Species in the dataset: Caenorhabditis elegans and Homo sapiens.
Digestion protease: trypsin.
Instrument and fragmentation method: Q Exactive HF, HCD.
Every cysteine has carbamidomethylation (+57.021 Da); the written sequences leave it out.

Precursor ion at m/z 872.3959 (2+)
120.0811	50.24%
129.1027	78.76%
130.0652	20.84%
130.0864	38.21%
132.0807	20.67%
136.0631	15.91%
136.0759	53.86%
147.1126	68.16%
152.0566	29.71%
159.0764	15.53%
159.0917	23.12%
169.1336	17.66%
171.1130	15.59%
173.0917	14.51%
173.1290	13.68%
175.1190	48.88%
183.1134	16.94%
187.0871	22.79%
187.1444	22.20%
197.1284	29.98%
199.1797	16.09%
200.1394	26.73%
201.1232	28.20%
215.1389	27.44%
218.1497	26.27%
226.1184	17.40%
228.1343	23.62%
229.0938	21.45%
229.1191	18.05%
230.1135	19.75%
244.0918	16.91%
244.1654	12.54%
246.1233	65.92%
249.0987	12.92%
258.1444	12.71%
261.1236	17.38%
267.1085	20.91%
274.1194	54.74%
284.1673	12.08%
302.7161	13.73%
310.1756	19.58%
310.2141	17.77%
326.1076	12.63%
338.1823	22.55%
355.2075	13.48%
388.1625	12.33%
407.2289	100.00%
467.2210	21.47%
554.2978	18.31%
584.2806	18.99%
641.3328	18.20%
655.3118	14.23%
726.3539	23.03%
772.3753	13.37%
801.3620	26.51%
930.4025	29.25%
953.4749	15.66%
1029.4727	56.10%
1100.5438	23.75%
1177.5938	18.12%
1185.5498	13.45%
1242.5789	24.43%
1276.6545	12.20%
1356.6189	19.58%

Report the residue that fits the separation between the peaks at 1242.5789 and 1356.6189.
Gap 114.0400: asparagine (N), residue mass 114.0429.

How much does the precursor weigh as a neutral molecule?
Applying (m/z − 1.00728) × 2 yields 1742.777 Da.

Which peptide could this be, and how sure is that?
#1 SWNNGGVVECSFPYK (high)

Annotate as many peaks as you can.
* 407.23 = y3
* 129.10 = y1-H2O
* 147.11 = y1
* 246.12 = a2
* 1029.47 = y8
* 274.12 = b2
* 136.08 = Y immonium
* 120.08 = F immonium
* 130.09 = y1-NH3
* 930.40 = y7
* 201.12 = internal VE-CO
* 801.36 = y6
* 1242.58 = y11
* 159.09 = W immonium
* 229.09 = internal NN
* 310.18 = y2
* 1356.62 = y12
* 584.28 = y10-H2O^2
* 554.30 = y4
* 641.33 = y5
* 229.12 = internal VE
* 261.12 = internal PY
* 1185.55 = y10
* 388.16 = b3

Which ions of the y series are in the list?
y1, y2, y3, y4, y5, y6, y7, y8, y10, y11 and y12.

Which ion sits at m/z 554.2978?
m/z 554.2978 represents y4, namely the last 4 residues (FPYK), charge 1+.

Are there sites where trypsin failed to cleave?
No missed sites.

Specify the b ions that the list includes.
b2 and b3.